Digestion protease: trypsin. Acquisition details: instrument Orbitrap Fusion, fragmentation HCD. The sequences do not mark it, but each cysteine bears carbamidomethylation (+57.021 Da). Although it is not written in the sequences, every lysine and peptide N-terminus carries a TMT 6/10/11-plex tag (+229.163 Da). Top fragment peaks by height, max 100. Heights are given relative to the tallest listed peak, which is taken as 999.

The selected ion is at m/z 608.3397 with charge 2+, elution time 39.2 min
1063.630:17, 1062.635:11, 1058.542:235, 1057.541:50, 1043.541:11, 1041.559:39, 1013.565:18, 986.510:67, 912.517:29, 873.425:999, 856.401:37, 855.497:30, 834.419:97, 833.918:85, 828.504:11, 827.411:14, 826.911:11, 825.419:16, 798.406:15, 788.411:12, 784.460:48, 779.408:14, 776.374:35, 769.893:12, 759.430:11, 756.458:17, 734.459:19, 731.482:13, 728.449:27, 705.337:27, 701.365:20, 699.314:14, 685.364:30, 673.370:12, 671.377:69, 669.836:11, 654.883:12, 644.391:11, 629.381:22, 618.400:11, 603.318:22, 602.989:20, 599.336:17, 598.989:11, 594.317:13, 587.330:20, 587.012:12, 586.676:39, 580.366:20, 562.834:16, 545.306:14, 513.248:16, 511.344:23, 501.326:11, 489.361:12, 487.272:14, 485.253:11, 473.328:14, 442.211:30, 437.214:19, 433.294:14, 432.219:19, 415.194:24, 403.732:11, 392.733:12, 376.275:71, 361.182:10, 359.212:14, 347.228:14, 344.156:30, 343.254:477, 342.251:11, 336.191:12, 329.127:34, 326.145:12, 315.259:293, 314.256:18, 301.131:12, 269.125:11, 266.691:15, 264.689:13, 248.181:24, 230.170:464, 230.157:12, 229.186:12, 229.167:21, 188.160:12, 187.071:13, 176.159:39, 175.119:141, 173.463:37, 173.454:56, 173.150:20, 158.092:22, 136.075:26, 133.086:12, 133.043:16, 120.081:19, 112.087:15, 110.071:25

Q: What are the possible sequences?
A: IPACIAGER - 0.99

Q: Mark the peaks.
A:
| m/z | ion |
|---|---|
| 175.119 | y1 +R |
| 361.182 | y3 +GE |
| 432.219 | y4 +A |
| 545.306 | y5 +I |
| 705.337 | y6 +C |
| 776.374 | y7 +A |
| 873.425 | y8 +P |
| 437.214 | y8(2+) |
| 343.254 | b1 +I |
| 511.344 | b3 +PA |
| 671.377 | b4 +C |
| 784.460 | b5 +I |
| 855.497 | b6 +A |
| 912.517 | b7 +G |
| 1041.559 | b8 +E |
| 158.092 | y1-17 |
| 344.156 | y3-17 |
| 415.194 | y4-17 |
| 856.401 | y8-17 |
| 315.259 | a1 |
| 1013.565 | a8 |
| 599.336 | p-18(2+) |
| 187.071 | internal GE |
| 329.127 | internal PAC |
| 442.211 | internal PACI |
| 513.248 | internal PACIA |
| 112.087 | imm R-17 |
| 133.043 | imm C(cam) |
| 230.170 | tag ion |

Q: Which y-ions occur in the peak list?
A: y1, y3, y4, y5, y6, y7 and y8.